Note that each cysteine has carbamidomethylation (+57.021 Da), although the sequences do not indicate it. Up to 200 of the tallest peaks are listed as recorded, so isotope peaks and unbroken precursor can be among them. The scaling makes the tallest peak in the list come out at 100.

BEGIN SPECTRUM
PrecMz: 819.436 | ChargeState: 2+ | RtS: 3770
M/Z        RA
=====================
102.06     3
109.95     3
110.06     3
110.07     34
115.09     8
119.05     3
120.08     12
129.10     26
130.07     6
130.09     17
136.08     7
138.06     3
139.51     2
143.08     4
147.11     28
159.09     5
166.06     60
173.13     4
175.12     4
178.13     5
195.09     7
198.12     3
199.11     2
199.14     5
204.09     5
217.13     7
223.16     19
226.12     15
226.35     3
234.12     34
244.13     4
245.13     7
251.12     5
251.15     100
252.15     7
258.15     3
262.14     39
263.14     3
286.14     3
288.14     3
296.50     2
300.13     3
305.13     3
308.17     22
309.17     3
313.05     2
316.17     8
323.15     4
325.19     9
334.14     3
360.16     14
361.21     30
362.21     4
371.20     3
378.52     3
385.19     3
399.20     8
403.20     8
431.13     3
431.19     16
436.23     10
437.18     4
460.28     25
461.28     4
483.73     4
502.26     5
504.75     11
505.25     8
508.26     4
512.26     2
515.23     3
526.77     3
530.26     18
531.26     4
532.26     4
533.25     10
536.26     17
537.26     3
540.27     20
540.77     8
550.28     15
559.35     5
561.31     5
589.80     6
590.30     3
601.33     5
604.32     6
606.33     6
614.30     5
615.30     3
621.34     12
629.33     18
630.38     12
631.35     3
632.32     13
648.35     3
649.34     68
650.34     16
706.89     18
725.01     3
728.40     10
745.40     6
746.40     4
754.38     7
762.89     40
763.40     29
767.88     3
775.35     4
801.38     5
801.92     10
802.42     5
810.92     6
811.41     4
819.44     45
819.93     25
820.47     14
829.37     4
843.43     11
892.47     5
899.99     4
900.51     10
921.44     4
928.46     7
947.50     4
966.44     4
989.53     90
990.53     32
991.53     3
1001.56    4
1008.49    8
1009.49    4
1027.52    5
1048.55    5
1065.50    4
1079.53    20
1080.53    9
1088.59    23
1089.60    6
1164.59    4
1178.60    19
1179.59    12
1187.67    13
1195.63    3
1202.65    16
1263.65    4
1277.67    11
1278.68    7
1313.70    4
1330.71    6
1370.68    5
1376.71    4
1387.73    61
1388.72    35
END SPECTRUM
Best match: IHGQNVPFDAVVVDK, probability 99%
Chemical formula: C74H116N20O22 | Calculated mass: 1636.8573 Da | Backbone bonds with an ion: 13 of 14 | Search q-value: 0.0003 | Precursor neutral mass: 1636.857 Da
Fragment ions: immonium H = 110.07 | immonium F = 120.08 | y1-H2O = 129.10 | y1-NH3 = 130.09 | y1 = 147.11 | internal-HG = 195.09 | internal-VV = 199.14 | internal-PF-CO = 217.13 | a2 = 223.16 | y2-H2O = 244.13 | internal-PF = 245.13 | b2 = 251.15 | b2 isotope = 252.15 | y2 = 262.14 | y2 isotope = 263.14 | internal-DAV = 286.14 | internal-GQN = 300.13 | b3 = 308.17 | internal-HGQ = 323.15 | internal-FDA = 334.14 | internal-PFD = 360.16 | y3 = 361.21 | y3 isotope = 362.21 | internal-GQNV = 399.20 | internal-PFDA = 431.19 | b4 = 436.23 | y4 = 460.28 | y4 isotope = 461.28 | b9^2 = 504.75 | b9^2 isotope = 505.25 | internal-PFDAV = 530.26 | internal-PFDAV isotope = 531.26 | b5-H2O = 532.26 | b5-NH3 = 533.25 | b10^2 = 540.27 | b10^2 isotope = 540.77 | b5 = 550.28 | y5 = 559.35 | b11^2 = 589.80 | b11^2 isotope = 590.30 | a6 = 621.34 | internal-PFDAVV = 629.33 | y6 = 630.38 | b6-NH3 = 632.32 | b6 = 649.34 | b6 isotope = 650.34 | y14-NH3^2 = 754.38 | y14^2 = 762.89 | y14^2 isotope = 763.40 | precursor-NH3^2 = 810.92 | precursor^2 = 819.44 | precursor^2 isotope = 819.93 | y8 = 892.47 | y9 = 989.53 | y9 isotope = 990.53 | y9 2nd isotope = 991.53 | b9 = 1008.49 | b9 isotope = 1009.49 | b10 = 1079.53 | b10 isotope = 1080.53 | y10 = 1088.59 | y10 isotope = 1089.60 | b11 = 1178.60 | y11 = 1202.65 | b12 = 1277.67 | b12 isotope = 1278.68 | y12 = 1330.71 | y13 = 1387.73 | y13 isotope = 1388.72

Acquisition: This one is from Homo sapiens. The proteins were cleaved with trypsin. The data were collected using HCD fragmentation.